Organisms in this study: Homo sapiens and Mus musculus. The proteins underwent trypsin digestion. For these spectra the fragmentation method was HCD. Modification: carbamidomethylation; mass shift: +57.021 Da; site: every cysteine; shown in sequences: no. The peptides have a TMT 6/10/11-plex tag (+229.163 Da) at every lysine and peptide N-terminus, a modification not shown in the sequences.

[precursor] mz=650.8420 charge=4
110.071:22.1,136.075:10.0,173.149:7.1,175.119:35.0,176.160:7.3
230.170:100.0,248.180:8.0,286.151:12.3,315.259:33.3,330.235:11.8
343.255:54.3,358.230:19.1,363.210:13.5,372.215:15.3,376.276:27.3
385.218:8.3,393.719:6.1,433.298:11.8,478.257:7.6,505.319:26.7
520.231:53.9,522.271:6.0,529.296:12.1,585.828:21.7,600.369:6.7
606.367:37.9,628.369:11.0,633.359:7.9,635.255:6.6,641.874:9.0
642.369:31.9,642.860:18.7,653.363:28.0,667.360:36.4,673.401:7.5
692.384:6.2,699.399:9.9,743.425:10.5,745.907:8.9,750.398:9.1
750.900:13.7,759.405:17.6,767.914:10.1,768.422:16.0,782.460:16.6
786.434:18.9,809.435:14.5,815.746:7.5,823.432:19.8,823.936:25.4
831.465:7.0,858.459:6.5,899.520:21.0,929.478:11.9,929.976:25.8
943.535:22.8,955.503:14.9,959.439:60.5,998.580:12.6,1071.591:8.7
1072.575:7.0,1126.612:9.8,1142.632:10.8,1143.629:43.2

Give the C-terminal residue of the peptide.
K, lysine.

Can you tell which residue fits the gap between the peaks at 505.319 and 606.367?
The gap comes to 101.048. The residue that fits is threonine (T), residue mass 101.048.

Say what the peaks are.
{"230.170": "intact tag", "606.367": "y3", "667.360": "b10^2+", "376.276": "y1", "505.319": "y2", "929.976": "b15^2+ iso1", "823.936": "b13^2+ iso1", "110.071": "imm(H)", "585.828": "b9^2+", "823.432": "b13^2+", "759.405": "b12^2+", "372.215": "y4^2+", "955.503": "y6", "750.900": "b12-H2O^2+ iso1", "363.210": "y4-H2O^2+", "929.478": "b15^2+", "743.425": "y4", "136.075": "imm(Y)", "750.398": "b12-H2O^2+", "478.257": "y6^2+", "831.465": "b5-NH3", "858.459": "y5", "692.384": "b4", "522.271": "b2"}

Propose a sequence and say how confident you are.
YEGIRPAPGYPSQPDHTEK
Conf.: 99%
Likely co-fragmented peptide: QGNVASLVQR, 2+, precursor 650.88. Ions: y1 175.119, b3 529.296, y6 673.401, b5 699.399, b6 786.434, b7 899.520, y9 943.535, b8 998.580